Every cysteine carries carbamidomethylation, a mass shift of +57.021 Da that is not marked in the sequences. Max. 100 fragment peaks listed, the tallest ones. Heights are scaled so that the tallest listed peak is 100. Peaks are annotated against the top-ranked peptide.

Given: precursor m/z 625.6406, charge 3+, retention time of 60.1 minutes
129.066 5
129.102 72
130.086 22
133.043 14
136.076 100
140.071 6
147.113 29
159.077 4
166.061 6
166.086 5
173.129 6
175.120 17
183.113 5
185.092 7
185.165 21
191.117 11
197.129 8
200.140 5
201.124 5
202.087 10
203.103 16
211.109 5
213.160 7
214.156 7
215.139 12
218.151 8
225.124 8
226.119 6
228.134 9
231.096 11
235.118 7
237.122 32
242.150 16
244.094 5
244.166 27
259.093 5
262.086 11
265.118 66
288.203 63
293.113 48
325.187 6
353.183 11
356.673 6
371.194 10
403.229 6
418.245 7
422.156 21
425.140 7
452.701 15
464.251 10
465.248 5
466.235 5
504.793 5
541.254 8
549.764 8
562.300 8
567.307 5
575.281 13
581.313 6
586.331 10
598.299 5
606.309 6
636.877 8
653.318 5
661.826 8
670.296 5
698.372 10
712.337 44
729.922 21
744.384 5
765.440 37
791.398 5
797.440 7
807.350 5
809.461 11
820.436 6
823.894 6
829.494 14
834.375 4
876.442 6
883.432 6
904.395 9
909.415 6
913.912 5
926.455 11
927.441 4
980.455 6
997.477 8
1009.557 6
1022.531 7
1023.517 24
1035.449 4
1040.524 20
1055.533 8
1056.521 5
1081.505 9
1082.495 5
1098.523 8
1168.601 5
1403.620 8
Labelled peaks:
Imm-Y 136.08
a2 265.12
y2 288.20
b2 293.11
y6 712.34
b3 422.16
y1 175.12
y5 575.28
y12-NH3^2+ 661.83
internal HGDD 425.14
y6^2+ 356.67
y3 403.23
y14^2+ 791.40
Suggested sequence: YEELQ(deam)ITAGRHGDDLR picked at isotope +1
Match confidence: 60%
Competing matches: something else (40%)
Neutral mass: 1873.900 Da (M+1 peak)

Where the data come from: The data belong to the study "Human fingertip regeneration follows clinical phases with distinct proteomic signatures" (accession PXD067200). Organism of origin: Homo sapiens. Human fingertip amputations were treated with a silicone finger cap with a reservoir from which wound fluid was collected at regular intervals during regeneration. Wound fluid proteomes were profiled by gel-based LC-MS/MS to characterize four clinically defined regeneration phases (coagulation, hypergranulation, proliferation, epithelialization). Each wound fluid sample was separated on a gel and cut into several regions that were measured separately. Sample conditions: material: wound fluid; clinical group: fingertip amputation wound; treatment: silicone finger cap. Proteolysis was carried out with trypsin. Measured on Q Exactive HF.